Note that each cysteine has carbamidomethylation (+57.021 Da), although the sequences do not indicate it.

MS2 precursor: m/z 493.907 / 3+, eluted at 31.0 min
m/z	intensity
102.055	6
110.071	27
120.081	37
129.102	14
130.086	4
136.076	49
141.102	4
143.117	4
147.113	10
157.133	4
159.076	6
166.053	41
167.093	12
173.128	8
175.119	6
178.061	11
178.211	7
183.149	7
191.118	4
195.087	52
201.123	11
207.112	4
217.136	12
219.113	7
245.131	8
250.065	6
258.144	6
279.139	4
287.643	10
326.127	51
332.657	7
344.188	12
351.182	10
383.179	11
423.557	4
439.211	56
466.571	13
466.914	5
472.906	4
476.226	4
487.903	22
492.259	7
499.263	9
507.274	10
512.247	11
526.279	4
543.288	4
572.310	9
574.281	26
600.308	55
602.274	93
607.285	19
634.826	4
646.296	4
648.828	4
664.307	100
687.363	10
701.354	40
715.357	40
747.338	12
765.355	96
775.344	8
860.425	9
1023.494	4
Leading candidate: GHMLYLTGDRGIM[+15.9949]
P(correct): 99%
PTMs: oxidation on M13 | Elemental formula: C63H102N18O19S2 | Calculated mass: 1478.7010 Da | Bond coverage: 10 of 12 | Precursor neutral mass: 1478.699 Da | Cleavage: one end was not made by the enzyme
Fragment annotation:
102.055	6	y1-CH4SO
110.071	27	immonium H
120.081	37	unassigned
129.102	14	unassigned
130.086	4	unassigned
136.076	49	immonium Y
141.102	4	unassigned
143.117	4	unassigned
147.113	10	unassigned
157.133	4	unassigned
159.076	6	internal TG
166.053	41	y1
167.093	12	a2
173.128	8	unassigned
175.119	6	unassigned
178.061	11	unassigned
178.211	7	unassigned
183.149	7	unassigned
191.118	4	unassigned
195.087	52	b2
201.123	11	unassigned
207.112	4	unassigned
217.136	12	internal ML-CO
219.113	7	unassigned
245.131	8	internal ML
250.065	6	unassigned
258.144	6	unassigned
279.139	4	y2
287.643	10	unassigned
326.127	51	b3
332.657	7	y6^2
344.188	12	unassigned
351.182	10	y7-CH4SO^2
383.179	11	y7^2
423.557	4	unassigned
439.211	56	b4
466.571	13	unassigned
466.914	5	unassigned
472.906	4	unassigned
476.226	4	unassigned
487.903	22	precursor-H2O^3
492.259	7	y4
499.263	9	unassigned
507.274	10	unassigned
512.247	11	y9-H2O^2
526.279	4	unassigned
543.288	4	y5-CH4SO
572.310	9	unassigned
574.281	26	a5
600.308	55	y6-CH4SO
602.274	93	b5
607.285	19	y5
634.826	4	unassigned
646.296	4	y6-H2O
648.828	4	b12-H2O^2
664.307	100	y6
687.363	10	a6
701.354	40	y7-CH4SO
715.357	40	b6
747.338	12	y7-H2O
765.355	96	y7
775.344	8	unassigned
860.425	9	y8-H2O
1023.494	4	y9-H2O

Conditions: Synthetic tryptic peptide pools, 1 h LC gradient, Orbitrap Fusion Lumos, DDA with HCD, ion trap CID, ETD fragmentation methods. Recorded for this sample: run type: standard; material: synthetic tryptic peptide pool. Fragment ions were generated by HCD. The peptides are synthetic standards.